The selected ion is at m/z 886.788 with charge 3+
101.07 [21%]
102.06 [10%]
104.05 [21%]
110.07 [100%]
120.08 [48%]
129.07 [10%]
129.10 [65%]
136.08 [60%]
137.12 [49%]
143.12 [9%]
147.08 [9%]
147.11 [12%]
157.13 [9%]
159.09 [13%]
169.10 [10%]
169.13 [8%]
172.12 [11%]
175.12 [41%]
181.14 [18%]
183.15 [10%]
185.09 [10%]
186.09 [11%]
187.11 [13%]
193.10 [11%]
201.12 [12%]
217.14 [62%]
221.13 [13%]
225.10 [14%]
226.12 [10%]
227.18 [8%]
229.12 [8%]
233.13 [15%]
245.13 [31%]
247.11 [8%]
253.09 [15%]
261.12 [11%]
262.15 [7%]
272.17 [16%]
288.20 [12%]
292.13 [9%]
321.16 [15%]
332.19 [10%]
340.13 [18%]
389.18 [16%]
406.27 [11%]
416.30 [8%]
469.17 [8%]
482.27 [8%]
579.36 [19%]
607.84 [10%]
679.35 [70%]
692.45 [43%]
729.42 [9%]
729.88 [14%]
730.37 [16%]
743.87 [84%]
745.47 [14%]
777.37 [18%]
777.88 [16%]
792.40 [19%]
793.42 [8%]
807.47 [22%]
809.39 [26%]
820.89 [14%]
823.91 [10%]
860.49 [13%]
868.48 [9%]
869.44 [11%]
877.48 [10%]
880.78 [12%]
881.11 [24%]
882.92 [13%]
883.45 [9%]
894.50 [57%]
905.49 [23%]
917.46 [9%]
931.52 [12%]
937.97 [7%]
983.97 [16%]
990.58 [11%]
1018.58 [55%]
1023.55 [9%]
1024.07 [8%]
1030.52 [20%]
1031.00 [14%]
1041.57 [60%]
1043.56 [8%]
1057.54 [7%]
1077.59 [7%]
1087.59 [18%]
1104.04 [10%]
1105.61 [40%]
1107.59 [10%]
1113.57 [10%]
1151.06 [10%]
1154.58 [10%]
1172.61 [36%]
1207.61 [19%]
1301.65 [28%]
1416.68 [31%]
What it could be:
#1 MIIYRDLISHDEMFSDIYKIR | 0.99
Modifications: none
Calculated monoisotopic mass: 2657.3346 Da
Source protein: Translationally-controlled tumor protein (TPT1, P13693)
Organism: Homo sapiens
Assigned peaks:
y1 175.12
y2 288.20
y3 416.30
y4 579.36
y5 692.45
y6 807.47
y7 894.50
y8 1041.57
y9 1172.61
y10 1301.65
y11 1416.68
y12++ 777.37
y13++ 820.89
y18++ 1151.06
y19++ 1207.61
b2 245.13
b6 792.40
b7 905.49
b8 1018.58
b9 1105.61
b11++ 679.35
b12++ 743.87
b13++ 809.39
b14++ 882.92
b16++ 983.97
y7-NH3 877.48
y8-H2O 1023.55
b9-H2O 1087.59
a2 217.14
a8 990.58
p-H2O+++ 880.78
p-NH3+++ 881.11
internal-IS 201.12
internal-SH 225.10
internal-II 227.18
internal-DL 229.12
internal-HD 253.09
internal-SHD 340.13
internal-SHDE 469.17
imm(E) 102.06
imm(M) 104.05
imm(H) 110.07
imm(F) 120.08
imm(Y) 136.08

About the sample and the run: The sample was taken from Homo sapiens. Experimental condition: material: cell lysate; method: SILAC, Q Exactive; silac pair: MCF-10A vs MCF-7. The digesting enzyme was trypsin. Precursors were fragmented using HCD.